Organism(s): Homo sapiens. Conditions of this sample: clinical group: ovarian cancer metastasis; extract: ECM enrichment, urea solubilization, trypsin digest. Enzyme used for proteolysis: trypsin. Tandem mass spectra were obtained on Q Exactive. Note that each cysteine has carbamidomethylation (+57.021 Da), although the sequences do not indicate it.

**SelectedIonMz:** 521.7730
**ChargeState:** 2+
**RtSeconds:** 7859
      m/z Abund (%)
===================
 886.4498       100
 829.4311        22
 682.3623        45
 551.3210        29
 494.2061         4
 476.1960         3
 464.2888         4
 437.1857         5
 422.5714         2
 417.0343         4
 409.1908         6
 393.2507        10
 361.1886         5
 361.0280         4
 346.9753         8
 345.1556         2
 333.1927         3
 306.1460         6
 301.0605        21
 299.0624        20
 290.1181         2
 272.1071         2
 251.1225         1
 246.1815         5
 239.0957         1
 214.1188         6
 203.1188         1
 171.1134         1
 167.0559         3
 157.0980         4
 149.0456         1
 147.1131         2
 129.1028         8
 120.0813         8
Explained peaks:
mz,ion
147.1131,y1 +K
246.1815,y2 +V
393.2507,y3 +F
464.2888,y4 +A
551.3210,y5 +S
682.3623,y6 +M
829.4311,y7 +F
886.4498,y8 +G
157.0980,b1 +[+43.0058]-L
214.1188,b2 +G
361.1886,b3 +F
129.1028,a1
333.1927,a3
272.1071,internal-MSA-H2O
290.1181,internal-MSA
306.1460,internal-SAF
437.1857,internal-FMSA
120.0813,immonium F
Likeliest peptide: [+43.0058]-LGFMSAFVK
Est. probability: 85%
Monoisotopic mass: 1041.5317 Da
Bonds covered: 8 of 8
Protein: Dihydrolipoyllysine-residue succinyltransferase component of 2-oxoglutarate dehydrogenase complex, mitochondrial (DLST, P36957)
Precursor neutral mass: 1041.531 Da